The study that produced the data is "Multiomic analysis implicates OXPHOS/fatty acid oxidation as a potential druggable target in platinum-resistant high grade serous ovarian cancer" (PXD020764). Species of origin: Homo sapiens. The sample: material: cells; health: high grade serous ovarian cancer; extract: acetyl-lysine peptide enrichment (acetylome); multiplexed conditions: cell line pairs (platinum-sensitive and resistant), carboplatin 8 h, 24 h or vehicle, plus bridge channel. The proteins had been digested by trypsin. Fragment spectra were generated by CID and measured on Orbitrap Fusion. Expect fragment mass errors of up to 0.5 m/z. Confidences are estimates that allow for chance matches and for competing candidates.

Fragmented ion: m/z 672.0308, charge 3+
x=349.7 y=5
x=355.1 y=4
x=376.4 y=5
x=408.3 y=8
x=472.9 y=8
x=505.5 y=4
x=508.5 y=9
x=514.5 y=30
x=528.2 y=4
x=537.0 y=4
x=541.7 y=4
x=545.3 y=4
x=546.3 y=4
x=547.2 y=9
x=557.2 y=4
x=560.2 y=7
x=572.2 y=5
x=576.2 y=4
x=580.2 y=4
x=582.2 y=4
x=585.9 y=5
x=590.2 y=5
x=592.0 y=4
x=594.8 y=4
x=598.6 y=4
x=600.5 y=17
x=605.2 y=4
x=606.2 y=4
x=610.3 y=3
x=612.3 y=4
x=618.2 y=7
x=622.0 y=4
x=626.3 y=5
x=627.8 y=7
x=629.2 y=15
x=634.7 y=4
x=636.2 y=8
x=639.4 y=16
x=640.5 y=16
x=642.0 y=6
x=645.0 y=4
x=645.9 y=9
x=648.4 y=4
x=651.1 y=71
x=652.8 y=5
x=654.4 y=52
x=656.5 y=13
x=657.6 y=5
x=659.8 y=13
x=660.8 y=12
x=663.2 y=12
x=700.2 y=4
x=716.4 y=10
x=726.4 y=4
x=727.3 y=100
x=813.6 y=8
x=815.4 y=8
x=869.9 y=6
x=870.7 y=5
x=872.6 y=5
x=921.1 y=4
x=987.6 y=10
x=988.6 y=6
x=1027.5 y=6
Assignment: [TMT6plex]-GTGTK[Acetyl]VGDPQELNGITR (prob. 99%)
Error: +0.6 ppm
Intensity explained: 17%
Protein match: Fatty acid synthase (FASN, P49327)
Protein positions: 294-310
Organism: Homo sapiens
Measured neutral mass: 2013.071 Da
Peptide ends: one end was not made by the enzyme
Order taken from the database: G1-T4, G7-D8, P9-L12, N13-R17
Peaks accounted for: 560.2 y5 | 1027.5 y9 | 514.5 y9++ | 600.5 y11++ | 546.3 b4 | 716.4 b5 | 815.4 b6 | 408.3 b6++ | 987.6 b8 | 528.2 b4-H2O | 988.6 b8 isotope